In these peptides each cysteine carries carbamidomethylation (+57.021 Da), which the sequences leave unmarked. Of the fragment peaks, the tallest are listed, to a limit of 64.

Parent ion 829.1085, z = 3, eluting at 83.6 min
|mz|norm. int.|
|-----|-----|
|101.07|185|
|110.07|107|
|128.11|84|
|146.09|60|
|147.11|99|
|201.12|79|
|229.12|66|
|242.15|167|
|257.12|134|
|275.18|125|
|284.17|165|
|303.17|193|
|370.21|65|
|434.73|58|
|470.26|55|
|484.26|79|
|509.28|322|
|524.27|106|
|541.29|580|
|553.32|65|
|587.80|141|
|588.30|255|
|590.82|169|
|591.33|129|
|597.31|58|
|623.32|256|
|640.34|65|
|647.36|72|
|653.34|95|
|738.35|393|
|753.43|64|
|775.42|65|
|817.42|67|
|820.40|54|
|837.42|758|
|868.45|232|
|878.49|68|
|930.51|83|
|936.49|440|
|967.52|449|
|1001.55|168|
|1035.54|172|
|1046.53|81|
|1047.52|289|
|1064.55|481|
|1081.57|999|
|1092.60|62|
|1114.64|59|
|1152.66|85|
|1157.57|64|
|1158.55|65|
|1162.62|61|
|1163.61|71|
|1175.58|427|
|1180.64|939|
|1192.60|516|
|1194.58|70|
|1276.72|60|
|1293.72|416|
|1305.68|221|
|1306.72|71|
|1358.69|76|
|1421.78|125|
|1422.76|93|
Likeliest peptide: (+42.01)-IFIHSLDVNVIQQVVDNPQHK, 99%
Modifications: acetylation on the N-terminus
Calculated monoisotopic mass: 2484.3125 Da
Mass error: -3.6 ppm
Matched intensity: 88%
Backbone bonds with an ion: 17 of 20
From protein: BPI fold-containing family A member 2 (BPIFA2, Q96DR5)
Protein's organism: Homo sapiens
Labelled peaks:
- b_9, 1081.57
- b_10, 1180.64
- y_7, 837.42
- b_9(2+), 541.29
- y_10, 1192.60
- y_9, 1064.55
- b_8, 967.52
- y_8, 936.49
- y_10-NH3, 1175.58
- b_11, 1293.72
- y_6, 738.35
- y_4, 509.28
- y_9-NH3, 1047.52
- y_5, 623.32
- y_10-NH3(2+), 588.30
- b_7, 868.45
- y_11, 1305.68
- b_2, 303.17
- immonium Q, 101.07
- y_18(2+), 1035.54
- b_10(2+), 590.82
- internal-IQ, 242.15
- y_2, 284.17
- y_10-H2O(2+), 587.80
- internal-QQ, 257.12
- a_2, 275.18
- b_12, 1421.78
- immonium H, 110.07
- y_9-NH3(2+), 524.27
- y_1, 147.11
- y_11(2+), 653.34
- a_1, 128.11
- y_9-H2O, 1046.53
- b_8(2+), 484.26
- internal-SL, 201.12
- b_11(2+), 647.36
- b_10-NH3, 1163.61
- internal-LD, 229.12
- b_5, 640.34
- b_13(2+), 775.42
- internal-IQQ, 370.21
- b_6, 753.43
- b_10-H2O, 1162.62
- b_7(2+), 434.73
- y_7-NH3, 820.40

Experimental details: Sample: Homo sapiens. Digest: trypsin. Method used for fragmentation: HCD.